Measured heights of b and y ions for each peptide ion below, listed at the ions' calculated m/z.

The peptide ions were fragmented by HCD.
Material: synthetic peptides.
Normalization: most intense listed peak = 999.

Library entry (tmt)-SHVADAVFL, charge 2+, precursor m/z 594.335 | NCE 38
132.102|10 = y1
279.170|120 = y2
312.687|80 = b4^2+
317.202|20 = b1
370.200|999 = b5^2+
405.719|430 = b6^2+
454.261|190 = b2
455.253|50 = b7^2+
553.330|70 = b3
624.367|20 = b4
739.394|130 = b5
810.431|140 = b6
909.499|50 = b7

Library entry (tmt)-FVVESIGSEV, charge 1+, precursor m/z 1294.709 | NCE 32
377.239|589 = b1
476.307|829 = b2
575.375|679 = b3
704.418|999 = b4
791.450|959 = b5
904.534|310 = b6
961.556|260 = b7
1048.588|180 = b8
1177.630|230 = b9

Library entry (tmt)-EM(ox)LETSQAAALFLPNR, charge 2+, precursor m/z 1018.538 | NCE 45
175.119|639 = y1
289.162|50 = y2
359.213|999 = b1
386.215|519 = y3
499.299|140 = y4
506.248|120 = b2
619.332|100 = b3
646.367|130 = y5
748.375|130 = b4
759.451|80 = y6
830.488|80 = y7
849.423|70 = b5
901.525|80 = y8
936.455|50 = b6
972.562|130 = y9
1100.621|50 = y10
1187.653|220 = y11
1288.701|140 = y12
1417.743|60 = y13
1530.828|40 = y14

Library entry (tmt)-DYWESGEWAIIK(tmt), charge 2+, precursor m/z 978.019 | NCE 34
345.197|519 = b1
376.276|999 = y1
489.360|579 = y2
508.260|430 = b2
602.444|280 = y3
673.481|330 = y4
694.340|280 = b3
823.382|440 = b4
859.560|210 = y5
910.414|270 = b5
967.436|100 = b6
1045.624|180 = y7
1096.479|430 = b7
1132.656|250 = y8
1261.699|190 = y9
1282.558|200 = b8
1353.595|370 = b9
1447.778|130 = y10
1466.679|280 = b10
1579.763|70 = b11
1610.842|90 = y11

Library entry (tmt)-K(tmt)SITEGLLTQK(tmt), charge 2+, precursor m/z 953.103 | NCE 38
376.276|999 = y1
504.334|270 = y2
537.832|110 = b6^2+
587.428|380 = b1
594.374|220 = b7^2+
605.382|290 = y3
650.916|140 = b8^2+
674.460|220 = b2
718.466|240 = y4
787.544|190 = b3
888.592|340 = b4
1017.634|300 = b5
1074.656|260 = b6
1118.662|130 = y8
1187.740|270 = b7
1300.824|190 = b8
1318.778|170 = y10

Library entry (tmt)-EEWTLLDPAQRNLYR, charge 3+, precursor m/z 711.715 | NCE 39
175.119|110 = y1
338.182|10 = y2
359.213|50 = b1
451.266|10 = y3
488.255|100 = b2
509.283|999 = y8^2+
565.309|20 = y4
674.335|50 = b3
775.382|80 = b4
888.466|50 = b5
1001.551|30 = b6
1017.559|20 = y8
1116.578|80 = b7

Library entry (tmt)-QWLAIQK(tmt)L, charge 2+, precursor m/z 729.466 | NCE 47
132.102|20 = y1
358.229|999 = b1
489.360|190 = y2
544.308|529 = b2
617.418|170 = y3
657.392|390 = b3
728.429|390 = b4
730.502|80 = y4
801.540|120 = y5
841.513|60 = b5
969.572|40 = b6

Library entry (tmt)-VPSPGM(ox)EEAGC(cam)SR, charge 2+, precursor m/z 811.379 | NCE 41
175.119|154 = y1
262.151|77 = y2
329.239|999 = b1
422.182|33 = y3
426.291|33 = b2
478.184|33 = y8^2+
479.203|99 = y4
513.323|143 = b3
550.240|362 = y5
555.221|33 = y10^2+
667.398|66 = b5
679.283|209 = y6
808.325|154 = y7
955.361|11 = y8
1012.382|22 = y9
1109.435|11 = y10
1293.520|33 = y12

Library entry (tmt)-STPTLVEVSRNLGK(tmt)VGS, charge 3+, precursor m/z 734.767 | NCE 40
106.050|40 = y1
317.202|799 = b1
418.250|819 = b2
530.327|80 = y8^2+
573.843|80 = y9^2+
616.350|559 = b4
619.398|130 = y4
623.377|470 = y10^2+
650.377|140 = b10^2+
676.419|420 = y5
707.399|150 = b11^2+
729.434|999 = b5
737.433|140 = y12^2+
789.503|250 = y6
792.451|60 = b13^2+
793.975|80 = y13^2+
828.503|370 = b6
844.499|100 = y14^2+
893.025|689 = y15^2+
903.546|240 = y7
943.549|180 = y16^2+
957.545|460 = b7
1056.614|160 = b8
1146.679|90 = y9

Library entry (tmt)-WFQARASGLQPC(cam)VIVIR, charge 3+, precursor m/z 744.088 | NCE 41
175.119|999 = y1
288.203|110 = y2
387.271|140 = y3
416.250|250 = b1
459.761|90 = b5^2+
500.355|110 = y4
563.318|260 = b2
567.306|170 = b8^2+
599.424|130 = y5
623.848|420 = b9^2+
687.878|789 = b10^2+
691.377|250 = b3
736.404|70 = b11^2+
759.455|130 = y6
762.414|170 = b4
816.419|390 = b12^2+
856.507|699 = y7
865.954|230 = b13^2+
908.007|100 = y16^2+
984.566|120 = y8
1312.741|70 = y12

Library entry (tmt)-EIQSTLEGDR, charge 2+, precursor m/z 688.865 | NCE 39
175.119|999 = y1
290.146|24 = y2
347.167|505 = y3
359.213|710 = b1
472.297|253 = b2
476.210|48 = y4
589.294|36 = y5
600.355|193 = b3
687.387|108 = b4
690.342|36 = y6
777.374|72 = y7
788.435|132 = b5
901.519|48 = b6
905.432|60 = y8
1018.516|96 = y9
1030.562|48 = b7
1202.610|60 = b9

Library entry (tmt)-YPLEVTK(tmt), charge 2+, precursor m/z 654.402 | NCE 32
376.276|130 = y1
393.234|999 = b1
458.289|70 = y6^2+
477.323|160 = y2
490.286|20 = b2
576.392|160 = y3
603.370|50 = b3
705.434|120 = y4
732.413|100 = b4
818.518|40 = y5
831.481|60 = b5
915.571|919 = y6
932.529|30 = b6

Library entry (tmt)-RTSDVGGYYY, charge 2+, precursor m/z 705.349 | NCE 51
182.081|311 = y1
345.145|82 = y2
386.271|344 = b1
394.727|82 = b5^2+
423.238|229 = b6^2+
487.319|66 = b2
574.351|246 = b3
689.378|999 = b4
788.446|66 = b5
845.468|279 = b6
902.489|115 = b7